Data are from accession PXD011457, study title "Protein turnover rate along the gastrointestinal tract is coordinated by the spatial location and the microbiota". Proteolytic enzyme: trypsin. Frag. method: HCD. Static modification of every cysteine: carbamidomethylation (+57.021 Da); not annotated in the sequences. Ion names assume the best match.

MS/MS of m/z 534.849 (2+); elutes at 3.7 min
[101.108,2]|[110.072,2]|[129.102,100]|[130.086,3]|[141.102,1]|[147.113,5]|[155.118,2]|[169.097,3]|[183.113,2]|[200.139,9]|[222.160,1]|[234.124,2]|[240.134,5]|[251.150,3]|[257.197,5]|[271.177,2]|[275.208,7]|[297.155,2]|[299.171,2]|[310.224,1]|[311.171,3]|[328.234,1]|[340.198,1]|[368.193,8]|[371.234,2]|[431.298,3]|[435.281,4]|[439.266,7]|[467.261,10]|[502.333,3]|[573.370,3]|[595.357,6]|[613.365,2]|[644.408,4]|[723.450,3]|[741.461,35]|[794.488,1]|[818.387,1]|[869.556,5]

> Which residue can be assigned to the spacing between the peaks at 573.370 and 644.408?
With a residue mass of 71.037, alanine (A) matches the gap of 71.038.

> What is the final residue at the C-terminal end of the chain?
Lysine (K).

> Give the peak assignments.
101.108 immonium K | 129.102 y1-H2O | 130.086 y1-NH3 | 147.113 y1 | 183.113 b2-NH3 | 200.139 b2 | 240.134 int(PAA) | 257.197 y2-H2O | 275.208 y2 | 299.171 int(AAGV) | 310.224 b3-H2O | 311.171 int(PAAA) | 328.234 b3 | 368.193 int(PAAAG) | 371.234 y8^2 | 431.298 y4 | 435.281 y9^2 | 467.261 int(PAAAGV) | 502.333 y5 | 573.370 y6 | 644.408 y7 | 741.461 y8 | 794.488 b9 | 869.556 y9

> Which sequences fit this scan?
AKKPAAAGVKK (very high, 99%)

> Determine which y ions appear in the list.
y1, y2, y4, y5, y6, y7, y8 and y9.

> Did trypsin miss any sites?
The enzyme failed to cut after K2 and K10, giving a count of 2.

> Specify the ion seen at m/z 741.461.
That peak, m/z 741.461, is y8: the last 8 residues (PAAAGVKK), charge 1+.

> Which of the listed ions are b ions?
b2, b3 and b9.